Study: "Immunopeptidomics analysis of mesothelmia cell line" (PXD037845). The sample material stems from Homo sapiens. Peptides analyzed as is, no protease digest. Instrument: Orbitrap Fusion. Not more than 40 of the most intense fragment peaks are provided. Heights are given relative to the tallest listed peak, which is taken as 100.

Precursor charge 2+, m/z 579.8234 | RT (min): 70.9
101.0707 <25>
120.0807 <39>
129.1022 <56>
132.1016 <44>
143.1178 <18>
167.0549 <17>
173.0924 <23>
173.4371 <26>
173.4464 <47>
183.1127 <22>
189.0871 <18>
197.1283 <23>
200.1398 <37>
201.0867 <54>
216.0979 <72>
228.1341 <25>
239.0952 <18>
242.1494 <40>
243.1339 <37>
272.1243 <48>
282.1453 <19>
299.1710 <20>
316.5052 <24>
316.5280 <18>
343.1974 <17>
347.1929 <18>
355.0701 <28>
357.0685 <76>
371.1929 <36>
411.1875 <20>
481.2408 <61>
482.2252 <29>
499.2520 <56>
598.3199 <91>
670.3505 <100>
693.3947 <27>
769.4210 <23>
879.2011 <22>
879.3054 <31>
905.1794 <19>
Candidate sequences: {"QVAEAVLTSQL": "99%"}
Mods: none
Elemental formula: C50H87N13O18
Theoretical neutral mass: 1157.6292 Da
Mass error: +2.6 ppm
Matched intensity: 44%
Backbone bonds with an ion: 6 of 10
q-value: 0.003
Taxon: Homo sapiens
Stretches of unproven order: Q1-V2, E4-A5, L7-T8, S9-Q10
Matched peaks: 101.0707 is a1 | 132.1016 is y1 | 200.1398 is a2 | 228.1341 is b2 | 242.1494 is y2-H2O | 243.1339 is y2-NH3 | 272.1243 is AEA internal | 282.1453 is b3-NH3 | 299.1710 is b3 | 347.1929 is y3 | 371.1929 is VAEA internal | 411.1875 is b4-NH3 | 481.2408 is b5-H2O | 482.2252 is b5-NH3 | 499.2520 is b5 | 598.3199 is b6 | 693.3947 is b7-H2O